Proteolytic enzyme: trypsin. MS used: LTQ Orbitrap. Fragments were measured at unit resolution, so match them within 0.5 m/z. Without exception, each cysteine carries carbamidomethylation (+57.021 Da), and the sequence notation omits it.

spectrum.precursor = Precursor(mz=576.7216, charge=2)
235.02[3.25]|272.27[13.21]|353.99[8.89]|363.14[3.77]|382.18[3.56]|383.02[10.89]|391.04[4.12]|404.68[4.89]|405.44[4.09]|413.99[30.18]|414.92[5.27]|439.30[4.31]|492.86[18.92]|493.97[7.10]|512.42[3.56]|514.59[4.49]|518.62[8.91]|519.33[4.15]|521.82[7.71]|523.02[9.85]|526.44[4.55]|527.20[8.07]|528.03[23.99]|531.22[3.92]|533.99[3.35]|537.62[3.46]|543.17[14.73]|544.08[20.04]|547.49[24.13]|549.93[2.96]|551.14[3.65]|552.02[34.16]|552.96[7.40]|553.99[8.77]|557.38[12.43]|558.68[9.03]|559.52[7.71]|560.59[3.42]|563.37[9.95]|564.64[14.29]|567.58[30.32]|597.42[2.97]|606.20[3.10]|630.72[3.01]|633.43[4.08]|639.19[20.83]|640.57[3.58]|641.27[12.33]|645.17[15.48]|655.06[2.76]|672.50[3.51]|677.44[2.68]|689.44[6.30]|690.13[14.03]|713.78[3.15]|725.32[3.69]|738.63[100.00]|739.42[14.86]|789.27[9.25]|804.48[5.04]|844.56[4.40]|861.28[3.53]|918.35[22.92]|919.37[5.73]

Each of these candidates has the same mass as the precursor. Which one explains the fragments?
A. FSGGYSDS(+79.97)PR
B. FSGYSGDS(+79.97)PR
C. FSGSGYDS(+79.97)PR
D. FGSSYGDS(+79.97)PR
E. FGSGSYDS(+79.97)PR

Candidate A. b and y ions with a match: 10 for A, 7 for B, 7 for C, 5 for D and 6 for E.

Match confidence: almost certain
Peak assignments: {"b2": 235.02, "y2": 272.27, "y6-98^2+": 353.99, "y3": 439.30, "b5": 512.42, "p-98^2+": 528.03, "y5-98": 543.17, "y4": 553.99, "p-18^2+": 567.58, "y5": 641.27, "y6": 804.48, "y7": 861.28, "y8": 918.35, "y8 13C": 919.37}